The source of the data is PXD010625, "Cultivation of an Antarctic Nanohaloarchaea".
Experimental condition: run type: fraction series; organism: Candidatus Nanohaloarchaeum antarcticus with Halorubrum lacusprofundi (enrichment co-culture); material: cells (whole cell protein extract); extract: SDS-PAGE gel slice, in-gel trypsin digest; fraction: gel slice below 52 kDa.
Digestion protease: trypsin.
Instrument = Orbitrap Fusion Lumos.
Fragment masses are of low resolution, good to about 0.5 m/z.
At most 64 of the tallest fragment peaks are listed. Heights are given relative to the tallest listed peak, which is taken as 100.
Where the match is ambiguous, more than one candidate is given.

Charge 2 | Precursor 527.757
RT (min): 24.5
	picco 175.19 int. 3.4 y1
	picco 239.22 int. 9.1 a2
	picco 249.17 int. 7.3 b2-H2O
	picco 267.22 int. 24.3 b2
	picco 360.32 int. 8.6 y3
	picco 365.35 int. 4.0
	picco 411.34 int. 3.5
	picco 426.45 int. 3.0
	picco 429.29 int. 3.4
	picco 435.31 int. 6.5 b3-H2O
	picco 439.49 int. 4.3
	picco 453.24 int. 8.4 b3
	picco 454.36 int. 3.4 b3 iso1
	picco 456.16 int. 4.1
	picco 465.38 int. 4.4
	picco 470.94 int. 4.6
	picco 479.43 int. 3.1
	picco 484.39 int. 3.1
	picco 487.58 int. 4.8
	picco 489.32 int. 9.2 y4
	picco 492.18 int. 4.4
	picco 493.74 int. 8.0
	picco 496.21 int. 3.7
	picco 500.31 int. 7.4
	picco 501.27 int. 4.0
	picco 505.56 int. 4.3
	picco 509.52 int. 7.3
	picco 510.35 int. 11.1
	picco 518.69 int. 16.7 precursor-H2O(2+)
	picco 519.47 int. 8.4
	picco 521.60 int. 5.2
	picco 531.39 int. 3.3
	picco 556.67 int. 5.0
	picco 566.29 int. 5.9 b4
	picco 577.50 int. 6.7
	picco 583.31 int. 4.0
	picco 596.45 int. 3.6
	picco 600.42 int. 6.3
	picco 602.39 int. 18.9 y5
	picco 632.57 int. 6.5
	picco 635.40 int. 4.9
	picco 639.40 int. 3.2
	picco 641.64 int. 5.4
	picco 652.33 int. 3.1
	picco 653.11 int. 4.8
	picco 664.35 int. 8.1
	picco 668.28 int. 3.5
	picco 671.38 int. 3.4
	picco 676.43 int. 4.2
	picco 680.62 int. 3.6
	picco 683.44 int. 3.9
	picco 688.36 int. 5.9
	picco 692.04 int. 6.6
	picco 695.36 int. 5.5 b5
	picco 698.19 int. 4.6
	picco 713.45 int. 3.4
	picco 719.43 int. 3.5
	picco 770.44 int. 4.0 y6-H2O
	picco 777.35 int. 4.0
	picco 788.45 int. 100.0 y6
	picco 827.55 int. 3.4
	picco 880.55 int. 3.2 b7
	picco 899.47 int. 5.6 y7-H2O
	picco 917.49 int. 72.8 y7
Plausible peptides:
- HEWLEGQR - 99%
Calculated monoisotopic mass: 1053.4992 Da
Cleavages seen: 6 of 7
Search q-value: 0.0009
Precursor neutral mass: 1053.499 Da